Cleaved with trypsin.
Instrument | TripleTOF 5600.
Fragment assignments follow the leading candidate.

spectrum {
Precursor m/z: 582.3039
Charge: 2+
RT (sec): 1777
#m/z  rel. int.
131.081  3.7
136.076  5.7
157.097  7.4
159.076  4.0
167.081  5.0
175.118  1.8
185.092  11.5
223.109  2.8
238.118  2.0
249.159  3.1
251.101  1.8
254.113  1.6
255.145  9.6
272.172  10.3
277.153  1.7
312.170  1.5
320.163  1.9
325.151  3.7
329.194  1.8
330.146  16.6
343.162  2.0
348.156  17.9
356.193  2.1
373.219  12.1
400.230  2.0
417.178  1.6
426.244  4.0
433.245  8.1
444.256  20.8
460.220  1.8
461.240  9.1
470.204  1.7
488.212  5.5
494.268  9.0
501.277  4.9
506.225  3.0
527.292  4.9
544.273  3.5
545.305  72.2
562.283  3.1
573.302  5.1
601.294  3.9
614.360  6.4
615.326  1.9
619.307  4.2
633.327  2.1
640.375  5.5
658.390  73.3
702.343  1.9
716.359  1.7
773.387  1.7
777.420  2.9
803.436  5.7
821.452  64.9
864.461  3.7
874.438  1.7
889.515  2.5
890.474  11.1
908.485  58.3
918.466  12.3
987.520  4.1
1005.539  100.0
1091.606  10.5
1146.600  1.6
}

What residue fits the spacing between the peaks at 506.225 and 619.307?
The distance between the peaks is 113.082, which fits the residue mass of leucine or isoleucine (L/I), 113.084.

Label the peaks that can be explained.
131.08: a(2)+, 136.08: imm. Y, 157.10: int(SP-CO), 159.08: b(2)+, 167.08: int(SP-H2O), 175.12: y(1)+, 185.09: int(SP), 223.11: int(SY-CO), 238.12: b(3)-H2O+, 249.16: int(YL-CO), 251.10: int(SY), 255.15: y(2)-NH3+, 272.17: y(2)+, 277.15: int(YL), 325.15: b(4)-H2O+, 330.15: int(PSY-H2O), 343.16: b(4)+, 348.16: int(PSY), 356.19: y(3)-NH3+, 373.22: y(3)+, 426.24: y(4)-H2O+, 444.26: y(4)+, 461.24: int(PSYL), 488.21: b(5)-H2O+, 494.27: y(9)-H2O++, 506.23: b(5)+, 527.29: y(5)-H2O+, 545.31: y(5)+, 573.30: precursor-H2O++, 601.29: b(6)-H2O+, 619.31: b(6)+, 633.33: int(PSYLTA), 640.38: y(6)-H2O+, 658.39: y(6)+, 702.34: b(7)-H2O+, 773.39: b(8)-H2O+, 803.44: y(7)-H2O+, 821.45: y(7)+, 874.44: b(9)-H2O+, 890.47: y(8)-H2O+, 908.49: y(8)+, 987.52: y(9)-H2O+, 1005.54: y(9)+

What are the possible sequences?
ASPSYLTATPR - confident, 99%

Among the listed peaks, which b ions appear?
b2, b4, b5 and b6.

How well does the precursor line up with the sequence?
Using the theoretical m/z of 582.3064, one obtains an error of -4.3 ppm.